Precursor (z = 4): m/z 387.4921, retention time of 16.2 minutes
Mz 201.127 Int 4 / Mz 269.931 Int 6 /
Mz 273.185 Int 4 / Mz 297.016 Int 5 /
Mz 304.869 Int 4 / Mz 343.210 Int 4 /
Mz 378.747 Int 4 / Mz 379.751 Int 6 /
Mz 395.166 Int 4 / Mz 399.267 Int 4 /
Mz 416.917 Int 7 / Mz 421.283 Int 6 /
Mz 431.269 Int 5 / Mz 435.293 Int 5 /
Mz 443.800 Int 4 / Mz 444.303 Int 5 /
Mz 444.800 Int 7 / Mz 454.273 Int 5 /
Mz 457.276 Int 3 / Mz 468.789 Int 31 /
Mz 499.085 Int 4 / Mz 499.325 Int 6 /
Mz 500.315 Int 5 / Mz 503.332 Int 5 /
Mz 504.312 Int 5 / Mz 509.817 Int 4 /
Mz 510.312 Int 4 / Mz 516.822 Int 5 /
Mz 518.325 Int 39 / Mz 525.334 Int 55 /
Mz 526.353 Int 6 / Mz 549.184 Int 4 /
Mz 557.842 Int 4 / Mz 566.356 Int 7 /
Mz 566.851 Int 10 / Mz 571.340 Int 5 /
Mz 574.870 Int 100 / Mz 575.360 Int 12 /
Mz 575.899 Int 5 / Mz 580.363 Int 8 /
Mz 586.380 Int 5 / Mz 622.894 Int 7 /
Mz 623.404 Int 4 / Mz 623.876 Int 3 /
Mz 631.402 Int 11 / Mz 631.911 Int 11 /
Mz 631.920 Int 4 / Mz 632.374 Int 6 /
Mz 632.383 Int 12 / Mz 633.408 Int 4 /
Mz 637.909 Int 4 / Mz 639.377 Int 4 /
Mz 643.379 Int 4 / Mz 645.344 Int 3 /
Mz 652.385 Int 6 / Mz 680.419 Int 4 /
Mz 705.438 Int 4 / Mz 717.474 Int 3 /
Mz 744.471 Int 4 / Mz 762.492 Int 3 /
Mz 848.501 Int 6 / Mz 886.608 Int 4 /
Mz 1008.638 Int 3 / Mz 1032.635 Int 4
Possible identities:
* LGDIVYKRVSKRI (0.99)
Intensity explained: 43%; Protein's organism: Mus musculus; Measured neutral mass: 1545.939 Da
Fragment matches:
int. RVS: 343.210
y(6)^2+: 379.751
y(3)-NH3: 399.267
y(10)^3+: 421.283
y(7)-NH3^2+: 435.293
y(7)^2+: 443.800
y(4): 503.332
y(8)-NH3^2+: 516.822
y(8)^2+: 525.334
y(9)-NH3^2+: 566.356
y(9)^2+: 574.870
y(10)-NH3^2+: 622.894
y(10)^2+: 631.402
y(11)-NH3^2+: 680.419
y(7): 886.608
y(8)-NH3: 1032.635

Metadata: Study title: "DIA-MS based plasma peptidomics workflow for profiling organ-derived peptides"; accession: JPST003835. The biological source of the sample is Mus musculus. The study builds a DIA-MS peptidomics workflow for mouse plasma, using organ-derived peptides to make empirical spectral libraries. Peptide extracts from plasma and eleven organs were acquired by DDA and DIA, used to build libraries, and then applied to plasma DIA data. The sample: material: liver; extract: endogenous peptide extract. The peptides were not produced by a protease digestion step. Source instrument: timsTOF HT.